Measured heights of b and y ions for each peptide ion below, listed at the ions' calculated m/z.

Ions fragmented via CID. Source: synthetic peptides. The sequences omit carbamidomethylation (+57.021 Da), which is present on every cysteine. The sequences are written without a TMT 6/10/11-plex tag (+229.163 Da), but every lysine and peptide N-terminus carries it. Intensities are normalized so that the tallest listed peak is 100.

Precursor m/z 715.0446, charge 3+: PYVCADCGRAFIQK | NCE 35
376.276 | 8 (y1) / 490.286 | 5 (b2) /
504.334 | 8 (y2) / 524.827 | 2 (y7(2+)) /
589.355 | 6 (b3) / 604.842 | 100 (y8(2+)) /
617.418 | 5 (y3) / 654.805 | 8 (b9(2+)) /
662.356 | 8 (y9(2+)) / 690.324 | 8 (b10(2+)) /
697.874 | 3 (y10(2+)) / 749.385 | 3 (b4) /
764.487 | 7 (y4) / 777.890 | 5 (y11(2+)) /
820.422 | 5 (b5) / 827.424 | 6 (y12(2+)) /
835.524 | 7 (y5) / 884.429 | 6 (b13(2+)) /
908.955 | 3 (y13(2+)) / 935.449 | 32 (b6)

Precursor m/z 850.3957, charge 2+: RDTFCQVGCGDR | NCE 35
386.271 | 7 (b1) / 476.192 | 1 (y8(2+)) /
501.298 | 18 (b2) / 519.255 | 4 (b6(2+)) /
564.219 | 6 (y5) / 568.790 | 2 (b7(2+)) /
597.300 | 3 (b8(2+)) / 602.346 | 1 (b3) /
657.764 | 1 (y11(2+)) / 663.288 | 5 (y6) /
677.316 | 3 (b9(2+)) / 705.826 | 2 (b10(2+)) /
749.414 | 3 (b4) / 763.340 | 32 (b11(2+)) /
791.346 | 5 (y7) / 951.377 | 3 (y8) /
1037.504 | 3 (b6) / 1098.446 | 6 (y9) /
1136.572 | 5 (b7) / 1193.594 | 2 (b8) /
1199.493 | 33 (y10) / 1314.520 | 17 (y11) /
1410.646 | 2 (b10) / 1525.672 | 100 (b11)

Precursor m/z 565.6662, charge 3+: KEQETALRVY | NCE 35
182.081 | 8 (y1) / 281.150 | 8 (y2) /
294.218 | 15 (b1(2+)) / 358.739 | 92 (b2(2+)) /
422.768 | 42 (b3(2+)) / 437.251 | 8 (y3) /
487.290 | 88 (b4(2+)) / 490.264 | 8 (y8(2+)) /
537.813 | 62 (b5(2+)) / 550.335 | 12 (y4) /
573.332 | 100 (b6(2+)) / 587.428 | 4 (b1) /
621.372 | 35 (y5) / 629.874 | 88 (b7(2+)) /
707.925 | 4 (b8(2+)) / 716.471 | 4 (b2) /
722.420 | 50 (y6) / 851.462 | 19 (y7) /
973.572 | 4 (b4) / 979.521 | 27 (y8) /
1108.563 | 12 (y9)

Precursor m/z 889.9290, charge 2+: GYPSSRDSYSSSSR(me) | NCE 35
276.167 | 1 (y2) / 287.192 | 1 (b1) /
450.231 | 21 (y4) / 451.696 | 3 (y8(2+)) /
496.754 | 8 (b7(2+)) / 529.747 | 2 (y9(2+)) /
537.263 | 3 (y5) / 540.270 | 2 (b8(2+)) /
547.308 | 3 (b3) / 616.779 | 1 (y11(2+)) /
634.340 | 3 (b4) / 665.317 | 18 (b10(2+)) /
700.326 | 3 (y6) / 708.833 | 3 (b11(2+)) /
721.372 | 7 (b5) / 746.837 | 6 (y13(2+)) /
752.349 | 5 (b12(2+)) / 787.358 | 100 (y7) /
795.865 | 18 (b13(2+)) / 877.473 | 10 (b6) /
902.385 | 17 (y8) / 992.500 | 81 (b7) /
1058.486 | 1 (y9) / 1079.532 | 1 (b8) /
1145.518 | 1 (y10) / 1242.595 | 3 (b9) /
1329.603 | 6 (y12) / 1503.691 | 2 (b12) /
1590.723 | 10 (b13)